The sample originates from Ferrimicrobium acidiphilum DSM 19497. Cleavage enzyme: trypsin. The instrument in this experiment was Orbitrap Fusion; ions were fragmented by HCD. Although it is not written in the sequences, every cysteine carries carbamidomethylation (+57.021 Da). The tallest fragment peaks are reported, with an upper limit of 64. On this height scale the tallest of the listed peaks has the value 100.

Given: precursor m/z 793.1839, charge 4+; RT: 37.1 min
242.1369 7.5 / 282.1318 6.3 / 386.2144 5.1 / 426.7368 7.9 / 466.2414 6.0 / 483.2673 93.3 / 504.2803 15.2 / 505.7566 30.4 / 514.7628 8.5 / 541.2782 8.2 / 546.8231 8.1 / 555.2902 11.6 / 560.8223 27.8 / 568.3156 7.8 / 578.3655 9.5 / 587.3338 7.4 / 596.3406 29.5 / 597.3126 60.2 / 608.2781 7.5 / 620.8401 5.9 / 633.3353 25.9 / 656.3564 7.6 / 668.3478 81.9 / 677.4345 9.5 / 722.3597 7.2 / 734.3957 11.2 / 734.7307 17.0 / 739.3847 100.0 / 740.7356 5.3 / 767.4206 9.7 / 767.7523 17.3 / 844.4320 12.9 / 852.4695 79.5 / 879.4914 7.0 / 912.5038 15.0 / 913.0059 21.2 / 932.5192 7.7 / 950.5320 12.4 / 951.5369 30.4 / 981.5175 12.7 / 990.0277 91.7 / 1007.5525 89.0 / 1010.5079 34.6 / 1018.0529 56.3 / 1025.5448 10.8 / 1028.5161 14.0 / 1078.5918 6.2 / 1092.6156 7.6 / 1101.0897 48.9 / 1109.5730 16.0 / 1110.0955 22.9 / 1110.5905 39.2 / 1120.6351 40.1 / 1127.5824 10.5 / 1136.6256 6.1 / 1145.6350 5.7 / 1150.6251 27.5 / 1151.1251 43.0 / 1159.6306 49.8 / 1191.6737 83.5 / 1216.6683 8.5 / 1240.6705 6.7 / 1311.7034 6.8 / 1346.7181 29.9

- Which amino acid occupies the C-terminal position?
  Arginine, i.e. R.

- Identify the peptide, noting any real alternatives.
  LLTHLVDSAGLAPGVEHLPNPSVIAANPPNR
Estimated probability: 0.99
Lower-ranked matches: n/a

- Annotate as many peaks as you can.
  {"386.2144": "y3 +PNR", "483.2673": "y4 +P", "242.1369": "y4^2", "597.3126": "y5 +N", "668.3478": "y6 +A", "739.3847": "y7 +A", "852.4695": "y8 +I", "426.7368": "y8^2", "951.5369": "y9 +V", "568.3156": "y11^2 +PS", "1346.7181": "y13 +PN", "990.0277": "y19^2", "1025.5448": "y20^2 +A", "1110.5905": "y22^2 +GL", "740.7356": "y22^3", "578.3655": "b5", "677.4345": "b6 +V", "879.4914": "b8 +DS", "950.5320": "b9 +A", "1007.5525": "b10 +G", "504.2803": "b10^2", "1120.6351": "b11 +L", "560.8223": "b11^2", "1191.6737": "b12 +A", "596.3406": "b12^2", "912.5038": "b18^2", "1018.0529": "b20^2 +PN", "1110.0955": "b22^2 +PS", "1159.6306": "b23^2 +V", "466.2414": "y4-NH3", "722.3597": "y7-NH3", "981.5175": "y19-NH3^2", "932.5192": "b9-H2O", "587.3338": "b12-H2O^2", "1101.0897": "b22-H2O^2", "1150.6251": "b23-H2O^2", "1151.1251": "b23-NH3^2", "633.3353": "int. PGVEHL", "913.0059": "b18^2+i"}

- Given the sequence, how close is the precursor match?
  Theory gives m/z 793.1834; the error is then +0.7 ppm.

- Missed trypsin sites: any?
  No, none.

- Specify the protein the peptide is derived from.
  NAD-specific glutamate dehydrogenase (gdhB, A0A0D8FYP6), residues 1212 to 1242.

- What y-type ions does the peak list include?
  y3, y4, y5, y6, y7, y8, y9, y11, y13, y19, y20 and y22.